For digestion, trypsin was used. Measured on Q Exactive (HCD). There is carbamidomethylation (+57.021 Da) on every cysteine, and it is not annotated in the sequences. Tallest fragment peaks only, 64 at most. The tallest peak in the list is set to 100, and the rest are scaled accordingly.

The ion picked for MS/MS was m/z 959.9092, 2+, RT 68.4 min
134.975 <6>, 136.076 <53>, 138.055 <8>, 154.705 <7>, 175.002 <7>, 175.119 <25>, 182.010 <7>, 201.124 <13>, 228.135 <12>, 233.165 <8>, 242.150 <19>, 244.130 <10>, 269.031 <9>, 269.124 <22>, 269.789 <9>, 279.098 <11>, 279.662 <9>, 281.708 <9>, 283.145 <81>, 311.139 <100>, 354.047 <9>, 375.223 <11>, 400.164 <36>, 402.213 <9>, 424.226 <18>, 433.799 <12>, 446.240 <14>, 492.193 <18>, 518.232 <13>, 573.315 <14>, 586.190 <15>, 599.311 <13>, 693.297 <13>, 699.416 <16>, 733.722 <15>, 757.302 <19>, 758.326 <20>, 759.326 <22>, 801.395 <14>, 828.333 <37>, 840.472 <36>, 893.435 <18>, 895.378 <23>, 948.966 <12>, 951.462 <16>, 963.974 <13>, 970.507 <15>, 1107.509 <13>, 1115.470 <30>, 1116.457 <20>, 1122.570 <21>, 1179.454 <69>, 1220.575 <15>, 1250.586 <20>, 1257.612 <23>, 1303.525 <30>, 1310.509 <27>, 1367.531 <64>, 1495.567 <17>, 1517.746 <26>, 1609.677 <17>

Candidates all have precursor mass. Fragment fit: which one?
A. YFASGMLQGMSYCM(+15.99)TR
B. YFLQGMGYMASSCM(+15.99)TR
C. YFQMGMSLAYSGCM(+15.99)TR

Option B: YFLQGMGYMASSCM(+15.99)TR.

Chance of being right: 99%
Identified fragments:
- immonium Y, 136.076
- y1, 175.119
- a2, 283.145
- b2, 311.139
- b3, 424.226
- int(FLQG), 446.240
- y6-CH4SO, 693.297
- y6, 757.302
- y7, 828.333
- y8-CH4SO, 895.378
- y10-CH4SO, 1115.470
- y10, 1179.454
- y12-CH4SO, 1303.525
- y11, 1310.509
- y12, 1367.531
- y13, 1495.567